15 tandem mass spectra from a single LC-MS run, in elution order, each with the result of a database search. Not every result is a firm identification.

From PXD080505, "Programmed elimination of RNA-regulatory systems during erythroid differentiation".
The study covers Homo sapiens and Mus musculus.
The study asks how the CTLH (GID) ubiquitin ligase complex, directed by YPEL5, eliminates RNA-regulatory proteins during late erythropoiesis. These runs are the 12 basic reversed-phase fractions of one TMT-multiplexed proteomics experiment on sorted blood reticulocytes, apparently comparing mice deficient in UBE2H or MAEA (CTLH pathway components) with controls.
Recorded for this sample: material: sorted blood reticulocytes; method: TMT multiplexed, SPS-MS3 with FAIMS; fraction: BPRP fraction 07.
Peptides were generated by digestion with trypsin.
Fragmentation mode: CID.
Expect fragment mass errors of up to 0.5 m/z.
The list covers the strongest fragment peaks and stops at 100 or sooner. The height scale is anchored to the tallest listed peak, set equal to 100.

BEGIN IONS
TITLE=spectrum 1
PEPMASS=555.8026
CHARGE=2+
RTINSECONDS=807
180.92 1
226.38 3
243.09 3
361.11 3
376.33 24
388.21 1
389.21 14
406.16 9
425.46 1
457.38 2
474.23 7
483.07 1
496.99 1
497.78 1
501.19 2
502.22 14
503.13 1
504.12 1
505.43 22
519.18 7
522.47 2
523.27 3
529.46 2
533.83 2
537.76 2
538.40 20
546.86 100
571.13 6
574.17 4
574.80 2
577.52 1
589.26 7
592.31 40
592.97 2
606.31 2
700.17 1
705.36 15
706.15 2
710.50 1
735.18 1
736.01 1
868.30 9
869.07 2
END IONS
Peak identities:
* 376.33 = y1
* 505.43 = y2
* 592.31 = y3
* 705.36 = y4
* 868.30 = y5
* 243.09 = b2
* 406.16 = b3
* 519.18 = b4
* 606.31 = b5
* 389.21 = b3-NH3
* 501.19 = b4-H2O
* 502.22 = b4-NH3
* 589.26 = b5-NH3
* 546.86 = precursor-H2O++
* 503.13 = b4-NH3 isotope
Best match: QNYLSEK(+229.16)
Est. probability: 0.99
Close rivals: none found

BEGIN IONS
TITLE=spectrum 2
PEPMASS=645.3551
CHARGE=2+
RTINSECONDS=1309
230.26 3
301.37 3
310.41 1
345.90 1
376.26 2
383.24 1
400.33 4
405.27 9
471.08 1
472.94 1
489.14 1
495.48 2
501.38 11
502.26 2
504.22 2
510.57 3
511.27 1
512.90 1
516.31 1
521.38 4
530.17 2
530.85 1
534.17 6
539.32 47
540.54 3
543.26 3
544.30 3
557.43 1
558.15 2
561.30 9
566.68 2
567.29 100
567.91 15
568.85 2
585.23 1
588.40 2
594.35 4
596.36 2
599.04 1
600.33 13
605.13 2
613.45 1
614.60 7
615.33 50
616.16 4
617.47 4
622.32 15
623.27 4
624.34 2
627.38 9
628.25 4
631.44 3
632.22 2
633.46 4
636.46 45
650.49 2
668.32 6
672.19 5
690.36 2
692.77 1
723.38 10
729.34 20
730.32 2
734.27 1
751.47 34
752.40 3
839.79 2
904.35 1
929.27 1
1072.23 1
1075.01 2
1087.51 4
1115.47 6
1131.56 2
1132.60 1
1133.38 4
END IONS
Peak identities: no assignments
Best match: unknown

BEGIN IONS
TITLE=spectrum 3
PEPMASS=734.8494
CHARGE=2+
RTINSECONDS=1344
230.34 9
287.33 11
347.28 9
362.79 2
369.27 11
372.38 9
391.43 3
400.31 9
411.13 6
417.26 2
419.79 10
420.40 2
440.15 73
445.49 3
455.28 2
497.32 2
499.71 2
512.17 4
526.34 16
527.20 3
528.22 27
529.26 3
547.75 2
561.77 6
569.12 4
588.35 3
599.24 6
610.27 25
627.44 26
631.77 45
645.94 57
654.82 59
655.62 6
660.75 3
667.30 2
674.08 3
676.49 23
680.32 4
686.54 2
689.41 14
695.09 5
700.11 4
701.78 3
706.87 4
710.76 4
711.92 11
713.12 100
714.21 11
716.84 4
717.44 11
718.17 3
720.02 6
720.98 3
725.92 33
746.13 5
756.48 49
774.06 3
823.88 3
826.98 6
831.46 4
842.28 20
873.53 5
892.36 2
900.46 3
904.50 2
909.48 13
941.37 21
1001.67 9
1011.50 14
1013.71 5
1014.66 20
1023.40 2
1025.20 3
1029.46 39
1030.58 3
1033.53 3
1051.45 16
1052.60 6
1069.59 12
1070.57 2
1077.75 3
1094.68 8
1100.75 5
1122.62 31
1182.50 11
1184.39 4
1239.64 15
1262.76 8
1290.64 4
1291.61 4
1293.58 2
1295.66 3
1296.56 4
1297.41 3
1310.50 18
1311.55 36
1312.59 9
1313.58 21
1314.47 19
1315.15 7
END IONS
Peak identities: no assignments
Best match: no peptide assigned

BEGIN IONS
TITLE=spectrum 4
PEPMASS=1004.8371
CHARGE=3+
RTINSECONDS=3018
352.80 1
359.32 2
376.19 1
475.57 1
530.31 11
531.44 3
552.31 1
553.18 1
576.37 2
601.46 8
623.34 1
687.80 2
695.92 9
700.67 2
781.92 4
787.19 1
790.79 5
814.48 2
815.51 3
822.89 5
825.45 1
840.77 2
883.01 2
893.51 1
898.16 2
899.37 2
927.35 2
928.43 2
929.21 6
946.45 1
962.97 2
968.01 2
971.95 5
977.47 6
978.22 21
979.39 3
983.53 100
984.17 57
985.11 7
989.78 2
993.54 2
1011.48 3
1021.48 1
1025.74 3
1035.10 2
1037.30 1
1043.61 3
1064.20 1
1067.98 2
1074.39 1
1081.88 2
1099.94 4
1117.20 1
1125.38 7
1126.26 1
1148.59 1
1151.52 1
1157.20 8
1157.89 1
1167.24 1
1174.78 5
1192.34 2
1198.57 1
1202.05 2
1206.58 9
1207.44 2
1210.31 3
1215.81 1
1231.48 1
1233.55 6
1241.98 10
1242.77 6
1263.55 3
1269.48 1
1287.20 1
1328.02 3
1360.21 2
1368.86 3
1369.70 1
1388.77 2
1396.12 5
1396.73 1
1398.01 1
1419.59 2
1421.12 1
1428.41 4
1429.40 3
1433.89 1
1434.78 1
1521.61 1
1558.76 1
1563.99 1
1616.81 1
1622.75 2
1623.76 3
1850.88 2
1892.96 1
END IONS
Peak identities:
* 530.31 = y3
* 601.46 = y4
* 1368.86 = y11
* 781.92 = y13++
* 1025.74 = y18++
* 1328.02 = y23++
* 822.89 = b13++
* 1043.61 = b17++
* 1099.94 = b18++
* 1157.20 = b19++
* 1206.58 = b20++
* 1241.98 = b21++
* 531.44 = y3 isotope
* 1369.70 = y11 isotope
Best match: (+229.16)-EEM(+15.99)SQLTGQNSGDVNVEINVAPGK(+229.16), carrying a sodium ion in place of a proton (+21.982 Da) at an undetermined site
Est. probability: 0.40
Close rivals: none found

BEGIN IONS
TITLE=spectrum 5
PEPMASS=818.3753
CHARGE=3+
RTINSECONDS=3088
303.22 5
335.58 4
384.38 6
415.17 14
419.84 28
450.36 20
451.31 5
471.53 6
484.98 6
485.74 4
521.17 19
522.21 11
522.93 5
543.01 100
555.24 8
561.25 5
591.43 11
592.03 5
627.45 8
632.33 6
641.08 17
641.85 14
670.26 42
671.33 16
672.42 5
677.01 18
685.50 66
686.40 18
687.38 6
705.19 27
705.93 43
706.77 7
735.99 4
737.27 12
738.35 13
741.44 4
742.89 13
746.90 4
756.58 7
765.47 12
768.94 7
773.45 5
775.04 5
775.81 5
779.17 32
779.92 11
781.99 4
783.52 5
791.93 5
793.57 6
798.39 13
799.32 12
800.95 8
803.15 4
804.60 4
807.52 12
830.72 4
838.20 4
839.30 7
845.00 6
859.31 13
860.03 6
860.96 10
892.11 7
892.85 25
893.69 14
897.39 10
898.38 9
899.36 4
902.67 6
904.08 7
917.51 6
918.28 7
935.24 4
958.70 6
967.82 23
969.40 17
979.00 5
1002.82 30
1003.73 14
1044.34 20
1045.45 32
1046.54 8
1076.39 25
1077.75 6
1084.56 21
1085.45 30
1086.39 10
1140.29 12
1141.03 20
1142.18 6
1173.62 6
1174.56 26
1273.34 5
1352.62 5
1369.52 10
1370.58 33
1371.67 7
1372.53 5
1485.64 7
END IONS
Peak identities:
* 303.22 = y2
* 450.36 = y3
* 521.17 = y4
* 737.27 = y6
* 897.39 = y7
* 1044.34 = y8
* 1173.62 = y9
* 1369.52 = y11
* 685.50 = y11++
* 742.89 = y12++
* 892.85 = y15++
* 555.24 = b3
* 670.26 = b4
* 419.84 = b6++
* 969.40 = b7
* 1084.56 = b8
* 543.01 = b8++
* 591.43 = b9++
* 641.08 = b10++
* 705.19 = b11++
* 779.17 = b12++
* 859.31 = b13++
* 1002.82 = b16++
* 1076.39 = b17++
* 1140.29 = b18++
* 451.31 = y3 isotope
* 671.33 = b4 isotope
Best match: (+229.16)-SHTDPAMDPVEFC(+57.02)SEAFQR
Est. probability: 0.99
Close rivals: none found

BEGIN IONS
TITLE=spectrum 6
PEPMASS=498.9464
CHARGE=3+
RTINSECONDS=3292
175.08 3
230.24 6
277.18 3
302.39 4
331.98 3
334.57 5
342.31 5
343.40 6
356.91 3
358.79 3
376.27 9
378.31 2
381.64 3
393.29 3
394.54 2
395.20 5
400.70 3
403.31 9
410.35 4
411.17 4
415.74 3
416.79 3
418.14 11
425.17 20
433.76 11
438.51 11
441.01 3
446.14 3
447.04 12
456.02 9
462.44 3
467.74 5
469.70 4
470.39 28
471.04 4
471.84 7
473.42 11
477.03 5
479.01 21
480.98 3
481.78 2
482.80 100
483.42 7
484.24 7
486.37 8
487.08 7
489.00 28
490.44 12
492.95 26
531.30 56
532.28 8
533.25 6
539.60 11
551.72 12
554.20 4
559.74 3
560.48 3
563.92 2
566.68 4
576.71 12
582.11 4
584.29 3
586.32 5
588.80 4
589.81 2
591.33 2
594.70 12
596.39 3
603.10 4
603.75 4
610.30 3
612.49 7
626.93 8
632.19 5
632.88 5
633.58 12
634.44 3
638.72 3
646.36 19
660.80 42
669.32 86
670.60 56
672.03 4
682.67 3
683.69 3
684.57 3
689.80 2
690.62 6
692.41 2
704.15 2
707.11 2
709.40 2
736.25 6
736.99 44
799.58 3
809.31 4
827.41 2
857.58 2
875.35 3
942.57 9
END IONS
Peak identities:
* 175.08 = y1
* 418.14 = y4
* 531.30 = y5
* 403.31 = y7++
* 447.04 = y8++
* 576.71 = y10++
* 343.40 = b1
* 827.41 = b5
* 482.80 = b6++
* 539.60 = b7++
* 660.80 = b10++
* 492.95 = precursor-H2O+++
* 532.28 = y5 isotope
Best match: (+229.16)-LLFSHDLVSGR with a sodium ion in place of a proton (+21.982 Da) (unlocalised)
Est. probability: 0.90
Close rivals: none found

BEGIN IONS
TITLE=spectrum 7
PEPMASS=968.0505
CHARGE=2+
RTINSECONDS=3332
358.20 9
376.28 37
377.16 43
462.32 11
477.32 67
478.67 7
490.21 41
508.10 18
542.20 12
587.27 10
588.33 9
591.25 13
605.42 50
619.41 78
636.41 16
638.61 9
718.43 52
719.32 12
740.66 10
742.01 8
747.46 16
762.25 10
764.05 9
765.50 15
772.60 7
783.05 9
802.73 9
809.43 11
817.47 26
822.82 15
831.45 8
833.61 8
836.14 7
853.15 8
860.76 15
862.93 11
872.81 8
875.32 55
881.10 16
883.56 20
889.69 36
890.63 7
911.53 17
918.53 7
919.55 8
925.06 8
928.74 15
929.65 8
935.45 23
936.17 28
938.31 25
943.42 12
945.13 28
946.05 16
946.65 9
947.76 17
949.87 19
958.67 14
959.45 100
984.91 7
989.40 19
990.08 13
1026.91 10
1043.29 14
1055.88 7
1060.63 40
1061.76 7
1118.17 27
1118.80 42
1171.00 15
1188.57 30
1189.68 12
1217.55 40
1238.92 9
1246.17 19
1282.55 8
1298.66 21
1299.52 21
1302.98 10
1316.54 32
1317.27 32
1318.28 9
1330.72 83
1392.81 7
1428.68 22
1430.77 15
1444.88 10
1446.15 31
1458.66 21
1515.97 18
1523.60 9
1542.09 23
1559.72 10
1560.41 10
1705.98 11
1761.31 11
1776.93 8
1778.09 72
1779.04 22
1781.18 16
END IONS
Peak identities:
* 376.28 = y1
* 477.32 = y2
* 605.42 = y3
* 718.43 = y4
* 817.47 = y5
* 946.65 = y6
* 1060.63 = y7
* 1188.57 = y8
* 1316.54 = y9
* 377.16 = b1
* 490.21 = b2
* 619.41 = b3
* 747.46 = b4
* 875.32 = b5
* 989.40 = b6
* 1217.55 = b8
* 1330.72 = b9
* 1458.66 = b10
* 1559.72 = b11
* 358.20 = y1-H2O
* 587.27 = y3-H2O
* 1298.66 = y9-H2O
* 1428.68 = y10-NH3
* 462.32 = a2
* 591.25 = a3
* 959.45 = precursor-H2O++
* 1061.76 = y7 isotope
* 1189.68 = y8 isotope
* 1299.52 = y9-H2O isotope
Best match: (+229.16)-FLEQQNQ(+0.98)VLQTK(+229.16)
Est. probability: 0.65
Close rivals: (+229.16)-FLEQQN(+0.98)QVLQTK(+229.16) (confidence 0.35)
Same sequence; the site is what is uncertain.

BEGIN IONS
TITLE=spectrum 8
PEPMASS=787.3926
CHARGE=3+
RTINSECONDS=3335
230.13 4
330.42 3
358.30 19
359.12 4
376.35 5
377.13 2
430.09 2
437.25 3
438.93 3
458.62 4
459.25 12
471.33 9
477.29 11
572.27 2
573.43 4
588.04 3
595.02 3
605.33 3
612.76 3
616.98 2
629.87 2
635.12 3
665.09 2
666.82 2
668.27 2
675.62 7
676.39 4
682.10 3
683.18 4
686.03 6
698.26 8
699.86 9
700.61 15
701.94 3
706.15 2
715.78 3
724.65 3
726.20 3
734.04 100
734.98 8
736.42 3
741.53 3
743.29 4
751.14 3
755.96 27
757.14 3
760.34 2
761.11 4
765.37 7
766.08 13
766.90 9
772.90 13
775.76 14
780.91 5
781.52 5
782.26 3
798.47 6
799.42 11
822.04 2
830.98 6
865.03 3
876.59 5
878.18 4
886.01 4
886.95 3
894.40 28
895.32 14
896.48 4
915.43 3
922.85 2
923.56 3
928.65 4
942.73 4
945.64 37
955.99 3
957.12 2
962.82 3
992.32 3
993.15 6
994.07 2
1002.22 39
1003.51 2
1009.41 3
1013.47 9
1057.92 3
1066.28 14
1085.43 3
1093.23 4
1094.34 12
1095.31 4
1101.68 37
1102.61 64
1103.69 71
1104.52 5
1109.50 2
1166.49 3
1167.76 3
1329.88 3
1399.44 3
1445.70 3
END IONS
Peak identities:
* 376.35 = y1
* 477.29 = y2
* 605.33 = y3
* 765.37 = y4
* 894.40 = y5
* 699.86 = y9++
* 830.98 = y11++
* 945.64 = y13++
* 1002.22 = y14++
* 471.33 = b2
* 572.27 = b3
* 700.61 = b4
* 799.42 = b5
* 1166.49 = b8
* 734.04 = b10++
* 459.25 = y2-H2O
* 1013.47 = y6-H2O
* 358.30 = b1 or y1-H2O
* 895.32 = y5 isotope
Best match: (+229.16)-QITQVYGFYDEC(+57.02)QTK(+229.16) + a sodium ion in place of a proton (+21.982 Da) (site open)
Est. probability: 0.90
Close rivals: none found

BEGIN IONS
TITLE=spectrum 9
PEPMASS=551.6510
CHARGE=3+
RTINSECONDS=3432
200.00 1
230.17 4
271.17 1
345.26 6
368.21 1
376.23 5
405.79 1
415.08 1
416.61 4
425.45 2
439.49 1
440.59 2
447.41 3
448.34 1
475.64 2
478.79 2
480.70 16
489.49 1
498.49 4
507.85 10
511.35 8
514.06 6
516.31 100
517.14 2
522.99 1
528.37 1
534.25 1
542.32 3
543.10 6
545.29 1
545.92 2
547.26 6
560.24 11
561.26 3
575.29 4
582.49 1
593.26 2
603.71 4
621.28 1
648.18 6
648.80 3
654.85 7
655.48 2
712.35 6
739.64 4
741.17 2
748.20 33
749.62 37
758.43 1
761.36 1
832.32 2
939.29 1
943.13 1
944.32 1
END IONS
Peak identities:
* 376.23 = y1
* 447.41 = y2
* 560.24 = y3
* 516.31 = y7++
* 654.85 = y9++
* 345.26 = b1
* 547.26 = b7++
* 603.71 = b8++
* 542.32 = y3-H2O
* 507.85 = y7-H2O++
* 593.26 = a3
* 561.26 = y3 isotope
Best match: (+229.16)-DYIHVVDLAK(+229.16) with a sodium ion in place of a proton (+21.982 Da) (unlocalised)
Est. probability: 0.90
Close rivals: none found

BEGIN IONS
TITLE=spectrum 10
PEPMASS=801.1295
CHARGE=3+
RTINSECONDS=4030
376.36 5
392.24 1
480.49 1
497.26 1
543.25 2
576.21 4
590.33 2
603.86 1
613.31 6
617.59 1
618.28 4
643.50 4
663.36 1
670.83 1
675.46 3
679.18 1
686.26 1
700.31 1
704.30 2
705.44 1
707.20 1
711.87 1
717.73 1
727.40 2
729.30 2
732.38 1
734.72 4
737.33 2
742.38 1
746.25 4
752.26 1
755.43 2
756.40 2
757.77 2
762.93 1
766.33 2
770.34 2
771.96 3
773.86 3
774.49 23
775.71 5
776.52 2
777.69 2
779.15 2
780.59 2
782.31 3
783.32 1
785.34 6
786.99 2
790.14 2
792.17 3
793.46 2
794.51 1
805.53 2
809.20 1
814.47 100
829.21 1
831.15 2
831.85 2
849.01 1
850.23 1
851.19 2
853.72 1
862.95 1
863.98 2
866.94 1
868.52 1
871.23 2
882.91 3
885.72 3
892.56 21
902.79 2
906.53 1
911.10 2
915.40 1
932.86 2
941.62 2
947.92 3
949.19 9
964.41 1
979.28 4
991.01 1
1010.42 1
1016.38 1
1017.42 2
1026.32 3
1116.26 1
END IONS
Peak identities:
* 376.36 = y1
* 814.47 = y11++
* 863.98 = y12++
* 892.56 = y13++
* 949.19 = y14++
* 618.28 = b5
* 675.46 = b6
* 774.49 = b7
* 756.40 = b7-H2O
Best match: LYDILGVPPGASENELK(+229.16)K(+229.16)
Est. probability: 0.90
Close rivals: none found

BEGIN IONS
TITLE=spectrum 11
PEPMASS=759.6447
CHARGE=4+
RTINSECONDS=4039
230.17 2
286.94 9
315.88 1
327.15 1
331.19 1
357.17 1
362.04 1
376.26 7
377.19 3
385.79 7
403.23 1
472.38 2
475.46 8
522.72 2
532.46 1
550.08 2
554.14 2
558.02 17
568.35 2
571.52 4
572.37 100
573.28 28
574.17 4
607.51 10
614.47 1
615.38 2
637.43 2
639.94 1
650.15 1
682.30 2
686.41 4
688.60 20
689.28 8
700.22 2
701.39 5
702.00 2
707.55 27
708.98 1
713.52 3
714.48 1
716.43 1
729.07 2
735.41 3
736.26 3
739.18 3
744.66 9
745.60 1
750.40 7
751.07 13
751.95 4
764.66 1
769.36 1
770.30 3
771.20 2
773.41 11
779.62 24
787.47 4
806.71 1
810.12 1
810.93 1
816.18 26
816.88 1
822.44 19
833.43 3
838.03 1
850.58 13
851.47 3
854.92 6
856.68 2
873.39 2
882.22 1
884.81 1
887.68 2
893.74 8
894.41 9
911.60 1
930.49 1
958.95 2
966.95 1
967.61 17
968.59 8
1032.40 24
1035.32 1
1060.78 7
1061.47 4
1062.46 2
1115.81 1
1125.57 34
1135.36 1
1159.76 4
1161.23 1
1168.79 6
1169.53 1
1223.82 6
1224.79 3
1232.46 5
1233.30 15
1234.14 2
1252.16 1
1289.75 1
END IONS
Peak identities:
* 376.26 = y1
* 475.46 = y2
* 572.37 = y3
* 286.94 = y3++
* 787.47 = y5
* 713.52 = b5
* 558.02 = b9++
* 607.51 = b10++
* 850.58 = b13++
* 894.41 = b14++
* 967.61 = b15++
* 1032.40 = b16++
* 1060.78 = b17++
* 1168.79 = b19++
* 573.28 = y3 isotope
* 714.48 = b5 isotope
Best match: (+229.16)-TVALVTDNAVYHWSM(+15.99)EGESQPVK(+229.16)
Est. probability: 0.99
Close rivals: none found

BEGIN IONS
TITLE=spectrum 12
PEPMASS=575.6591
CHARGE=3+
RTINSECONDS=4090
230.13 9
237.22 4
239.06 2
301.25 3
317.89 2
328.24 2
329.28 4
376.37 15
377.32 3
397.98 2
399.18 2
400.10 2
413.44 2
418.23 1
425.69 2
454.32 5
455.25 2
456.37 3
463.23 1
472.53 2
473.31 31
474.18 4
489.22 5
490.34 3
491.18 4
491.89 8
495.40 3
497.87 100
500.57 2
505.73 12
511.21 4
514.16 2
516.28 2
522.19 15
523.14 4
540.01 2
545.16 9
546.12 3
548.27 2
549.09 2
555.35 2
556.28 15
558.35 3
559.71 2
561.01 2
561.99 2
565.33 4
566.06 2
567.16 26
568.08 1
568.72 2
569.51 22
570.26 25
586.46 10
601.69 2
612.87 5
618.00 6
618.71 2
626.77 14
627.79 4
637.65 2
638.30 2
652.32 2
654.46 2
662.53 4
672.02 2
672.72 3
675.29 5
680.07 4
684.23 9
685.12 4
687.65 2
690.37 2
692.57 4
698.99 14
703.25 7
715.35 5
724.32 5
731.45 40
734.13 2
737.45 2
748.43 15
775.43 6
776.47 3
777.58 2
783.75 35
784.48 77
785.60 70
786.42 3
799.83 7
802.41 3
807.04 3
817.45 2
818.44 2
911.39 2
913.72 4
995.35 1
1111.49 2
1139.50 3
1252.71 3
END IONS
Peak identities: no assignments
Best match: unknown

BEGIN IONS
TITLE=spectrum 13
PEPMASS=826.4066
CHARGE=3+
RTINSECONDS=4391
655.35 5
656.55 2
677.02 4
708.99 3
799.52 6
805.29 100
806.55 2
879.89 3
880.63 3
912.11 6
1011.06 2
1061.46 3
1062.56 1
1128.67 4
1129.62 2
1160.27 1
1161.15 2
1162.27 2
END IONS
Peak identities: no assignments
Best match: unassigned

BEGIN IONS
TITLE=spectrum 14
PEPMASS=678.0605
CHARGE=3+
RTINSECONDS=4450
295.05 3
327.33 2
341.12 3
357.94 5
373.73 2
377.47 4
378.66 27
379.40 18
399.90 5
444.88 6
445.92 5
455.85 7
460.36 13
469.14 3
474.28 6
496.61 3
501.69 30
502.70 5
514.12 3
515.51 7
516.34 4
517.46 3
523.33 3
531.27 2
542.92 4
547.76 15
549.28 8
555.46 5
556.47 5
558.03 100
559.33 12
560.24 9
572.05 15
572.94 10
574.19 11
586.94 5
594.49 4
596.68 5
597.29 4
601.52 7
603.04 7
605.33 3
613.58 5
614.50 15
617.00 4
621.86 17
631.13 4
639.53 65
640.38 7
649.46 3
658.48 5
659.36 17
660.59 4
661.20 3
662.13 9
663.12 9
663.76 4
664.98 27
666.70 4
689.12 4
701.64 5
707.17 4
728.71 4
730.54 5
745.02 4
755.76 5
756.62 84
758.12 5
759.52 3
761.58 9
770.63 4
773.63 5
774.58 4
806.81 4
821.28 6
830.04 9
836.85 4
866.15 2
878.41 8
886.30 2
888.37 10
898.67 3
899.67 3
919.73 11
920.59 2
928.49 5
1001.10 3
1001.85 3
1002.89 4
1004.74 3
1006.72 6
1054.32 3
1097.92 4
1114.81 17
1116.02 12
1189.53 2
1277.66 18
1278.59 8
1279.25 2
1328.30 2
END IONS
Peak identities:
* 559.33 = y3
* 658.48 = y4
* 614.50 = b4
* 888.37 = b6
* 501.69 = b7++
* 1114.81 = b8
* 558.03 = b8++
* 1277.66 = b9
* 639.53 = b9++
* 1278.59 = b9 isotope
Best match: (+229.16)-LIGTNC(+57.02)IIYPVNS(-18.01)K(+229.16)
Est. probability: 0.40
Close rivals: none found

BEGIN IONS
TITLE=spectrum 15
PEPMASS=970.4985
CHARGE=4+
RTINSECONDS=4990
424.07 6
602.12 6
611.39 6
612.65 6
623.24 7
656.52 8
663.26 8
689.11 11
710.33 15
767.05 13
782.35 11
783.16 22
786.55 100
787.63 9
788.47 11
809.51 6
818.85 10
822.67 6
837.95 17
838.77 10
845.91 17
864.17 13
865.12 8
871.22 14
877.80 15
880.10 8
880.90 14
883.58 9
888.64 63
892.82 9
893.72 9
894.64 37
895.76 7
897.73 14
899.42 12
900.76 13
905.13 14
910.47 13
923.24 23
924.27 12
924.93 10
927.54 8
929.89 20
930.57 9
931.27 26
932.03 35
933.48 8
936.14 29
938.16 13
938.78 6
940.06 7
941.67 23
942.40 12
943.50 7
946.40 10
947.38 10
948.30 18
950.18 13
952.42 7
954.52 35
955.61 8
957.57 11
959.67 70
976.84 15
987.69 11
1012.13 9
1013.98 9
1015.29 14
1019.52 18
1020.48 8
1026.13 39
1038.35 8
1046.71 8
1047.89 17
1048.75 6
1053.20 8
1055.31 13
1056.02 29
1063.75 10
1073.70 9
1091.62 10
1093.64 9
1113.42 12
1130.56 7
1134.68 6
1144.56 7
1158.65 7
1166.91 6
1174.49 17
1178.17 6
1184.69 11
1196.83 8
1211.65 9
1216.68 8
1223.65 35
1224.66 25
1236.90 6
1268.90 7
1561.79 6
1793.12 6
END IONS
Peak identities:
* 786.55 = y5
* 948.30 = y15++
* 1130.56 = y18++
* 1174.49 = y19++
* 782.35 = b5
* 1223.65 = b10
* 942.40 = b16++
* 1134.68 = b9-H2O
* 893.72 = b16-H3PO4++
* 946.40 = precursor-H3PO4++++
* 787.63 = y5 isotope
* 1224.66 = b10 isotope
Best match: (+229.16)-ILDPNSGEPAPVLSS(+79.97)PTPTDLSTFLSFPSPEK(+229.16)
Est. probability: 0.65
Close rivals: (+229.16)-ILDPNSGEPAPVLSSPT(+79.97)PTDLSTFLSFPSPEK(+229.16) (confidence 0.10); (+229.16)-ILDPNSGEPAPVLS(+79.97)SPTPTDLSTFLSFPSPEK(+229.16) (confidence 0.10)
Same sequence; the site is what is uncertain.